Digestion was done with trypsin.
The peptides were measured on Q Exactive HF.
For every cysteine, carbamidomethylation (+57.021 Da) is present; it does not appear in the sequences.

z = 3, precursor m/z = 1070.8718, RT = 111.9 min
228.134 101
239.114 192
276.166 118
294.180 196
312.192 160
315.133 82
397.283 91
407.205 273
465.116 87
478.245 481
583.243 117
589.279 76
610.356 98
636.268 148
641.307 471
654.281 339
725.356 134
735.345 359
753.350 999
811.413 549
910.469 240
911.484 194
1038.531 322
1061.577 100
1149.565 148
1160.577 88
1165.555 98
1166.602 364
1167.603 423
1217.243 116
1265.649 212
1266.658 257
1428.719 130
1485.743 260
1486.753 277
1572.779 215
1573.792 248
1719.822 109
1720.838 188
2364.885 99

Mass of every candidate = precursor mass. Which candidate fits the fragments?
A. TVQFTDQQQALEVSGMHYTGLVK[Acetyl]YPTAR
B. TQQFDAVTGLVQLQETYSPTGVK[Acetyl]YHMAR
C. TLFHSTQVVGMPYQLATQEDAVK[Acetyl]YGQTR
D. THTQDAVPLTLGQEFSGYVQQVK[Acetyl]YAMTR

THTQDAVPLTLGQEFSGYVQQVK[Acetyl]YAMTR, choice D.

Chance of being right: 0.99
Peak assignments:
b7	753.350
y6	811.413
y4	478.245
y5	641.307
y9 isotope	1167.603
y9	1166.602
b7-18	735.345
b6	654.281
y8	1038.531
y26^2+	1486.753
y3	407.205
y12	1485.743
y10 isotope	1266.658
y13 isotope	1573.792
y7	910.469
y13	1572.779
y10	1265.649
int(PLT-18)	294.180
b2	239.114
y14 isotope	1720.838
int(PLT)	312.192
b6-18	636.268
y9-17	1149.565
a7	725.356
y11	1428.719
y2	276.166
b5	583.243
y14	1719.822
int(VQ)	228.134
int(PLTLGQ)	610.356
b11-17	1160.577